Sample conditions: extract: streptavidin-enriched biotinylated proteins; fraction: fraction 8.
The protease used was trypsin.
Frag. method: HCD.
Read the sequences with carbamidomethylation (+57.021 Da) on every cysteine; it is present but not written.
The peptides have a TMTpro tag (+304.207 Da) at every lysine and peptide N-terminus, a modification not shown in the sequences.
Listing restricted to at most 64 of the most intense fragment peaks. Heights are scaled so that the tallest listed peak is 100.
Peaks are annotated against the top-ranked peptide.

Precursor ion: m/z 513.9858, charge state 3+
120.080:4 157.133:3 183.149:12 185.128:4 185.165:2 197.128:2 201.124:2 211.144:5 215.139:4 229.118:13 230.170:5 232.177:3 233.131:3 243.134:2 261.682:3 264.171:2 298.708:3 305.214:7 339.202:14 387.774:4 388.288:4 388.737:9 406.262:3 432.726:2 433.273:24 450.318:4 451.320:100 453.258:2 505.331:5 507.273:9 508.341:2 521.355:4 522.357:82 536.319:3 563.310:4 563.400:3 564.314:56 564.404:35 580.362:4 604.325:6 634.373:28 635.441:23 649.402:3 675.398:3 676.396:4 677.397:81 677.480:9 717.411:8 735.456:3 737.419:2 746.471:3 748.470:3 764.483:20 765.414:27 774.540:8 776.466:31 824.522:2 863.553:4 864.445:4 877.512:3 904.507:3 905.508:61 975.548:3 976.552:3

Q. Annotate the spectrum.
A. y1 (451.320), y2 (522.357), y2(2+) (261.682), y3 (635.441), y4 (764.483), y5 (863.553), b1 (433.273), b2 (564.314), b3 (677.397), b4 (776.466), b5 (905.508), y2-NH3 (505.331), y4-H2O (746.471), a2 (536.319), a3 (649.402), a4 (748.470), a5 (877.512), internal LA-CO (157.133), internal LA (185.128), internal VE-CO (201.124), internal EL-CO (215.139), internal VE (229.118), internal EL (243.134), cleaved tag (305.214)

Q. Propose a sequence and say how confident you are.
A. QMLVELAK
Match confidence: 99%
Also possible: nothing close

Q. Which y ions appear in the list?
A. y1, y2, y3, y4 and y5.

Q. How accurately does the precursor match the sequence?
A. With a calculated m/z of 513.9857, the error comes to +0.3 ppm.